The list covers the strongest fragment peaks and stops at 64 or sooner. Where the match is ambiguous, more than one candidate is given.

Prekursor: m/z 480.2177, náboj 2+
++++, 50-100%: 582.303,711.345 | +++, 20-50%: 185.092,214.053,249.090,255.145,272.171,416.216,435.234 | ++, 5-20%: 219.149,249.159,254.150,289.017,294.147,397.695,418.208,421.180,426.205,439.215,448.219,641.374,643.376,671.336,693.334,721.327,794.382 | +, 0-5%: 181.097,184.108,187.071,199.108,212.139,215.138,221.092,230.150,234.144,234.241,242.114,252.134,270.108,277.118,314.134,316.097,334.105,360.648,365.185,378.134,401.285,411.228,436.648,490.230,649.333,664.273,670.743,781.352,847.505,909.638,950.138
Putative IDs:
1. TM[+15.9949]EFYPR (secure)
Modifications: oxidation on M2
Elemental formula: C43H62N10O13S
Calculated mass: 958.4219 Da
Cleavages seen: 4 of 6
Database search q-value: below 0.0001
Species: Chlorobaculum tepidum
Precursor neutral mass: 958.421 Da
Fragment annotation: {"272.171": "y2", "435.234": "y3", "582.303": "y4", "711.345": "y5", "249.090": "b2", "378.134": "b3", "255.145": "y2-17", "418.208": "y3-17", "693.334": "y5-18", "794.382": "y6-64", "421.180": "y6-17(2+)", "185.092": "b2-64", "314.134": "b3-64", "221.092": "a2", "448.219": "p-64(2+)", "277.118": "EF internal"}

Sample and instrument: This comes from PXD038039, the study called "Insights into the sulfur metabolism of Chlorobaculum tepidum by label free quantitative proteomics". Source organism: Chlorobaculum tepidum TLS. Sample conditions: material: whole cell lysate; time: 40 hours post incubation. Digestion was done with trypsin. Fragmentation was carried out by HCD.